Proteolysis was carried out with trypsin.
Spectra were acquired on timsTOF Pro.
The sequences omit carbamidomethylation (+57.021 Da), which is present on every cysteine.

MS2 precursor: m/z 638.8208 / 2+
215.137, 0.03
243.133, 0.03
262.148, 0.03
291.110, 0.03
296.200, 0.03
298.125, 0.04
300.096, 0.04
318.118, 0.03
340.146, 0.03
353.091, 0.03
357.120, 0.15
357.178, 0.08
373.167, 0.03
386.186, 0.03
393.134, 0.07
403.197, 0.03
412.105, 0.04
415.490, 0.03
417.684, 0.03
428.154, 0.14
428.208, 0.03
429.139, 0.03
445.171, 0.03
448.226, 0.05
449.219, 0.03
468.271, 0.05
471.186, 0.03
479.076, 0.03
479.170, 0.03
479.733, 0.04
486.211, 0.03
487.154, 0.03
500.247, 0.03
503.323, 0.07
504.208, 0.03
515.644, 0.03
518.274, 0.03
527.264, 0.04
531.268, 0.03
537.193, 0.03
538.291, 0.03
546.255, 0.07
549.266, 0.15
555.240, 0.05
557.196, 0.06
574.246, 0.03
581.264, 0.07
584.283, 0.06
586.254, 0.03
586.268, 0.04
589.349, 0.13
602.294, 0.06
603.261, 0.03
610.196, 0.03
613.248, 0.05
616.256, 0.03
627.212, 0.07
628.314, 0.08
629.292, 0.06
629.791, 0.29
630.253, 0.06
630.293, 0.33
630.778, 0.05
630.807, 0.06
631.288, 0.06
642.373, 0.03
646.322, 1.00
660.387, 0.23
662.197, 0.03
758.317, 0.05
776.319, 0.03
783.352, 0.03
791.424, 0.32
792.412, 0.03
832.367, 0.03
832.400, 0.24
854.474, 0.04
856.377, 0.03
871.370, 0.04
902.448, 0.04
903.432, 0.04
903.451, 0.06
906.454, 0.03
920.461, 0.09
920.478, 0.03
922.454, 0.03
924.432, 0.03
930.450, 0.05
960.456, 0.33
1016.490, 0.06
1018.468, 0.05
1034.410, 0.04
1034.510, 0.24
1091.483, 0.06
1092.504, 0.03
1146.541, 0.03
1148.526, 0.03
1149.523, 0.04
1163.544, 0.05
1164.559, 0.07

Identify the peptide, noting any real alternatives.
LENEMASILEK [99%]

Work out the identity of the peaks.
a2 at 215.137; b2 at 243.133; b3-NH3 at 340.146; b3 at 357.178; internal MASI at 403.197; b4 at 486.211; y5 at 589.349; y6-H2O at 642.373; y6 at 660.387; b7-NH3 at 758.317; y7 at 791.424; b8-NH3 at 871.370; y8-H2O at 902.448; y8-NH3 at 903.451; y8 at 920.478; y9-H2O at 1016.490; y9 at 1034.510; y10-NH3 at 1146.541; y10 at 1163.544
Apparently also in the isolation window: QGMGAWPTWSR, charge 2, m/z 638.79; its peaks: y2 at 262.148; y3 at 448.226; y5 at 646.322; y6 at 832.400; y8 at 960.456; y10 at 1148.526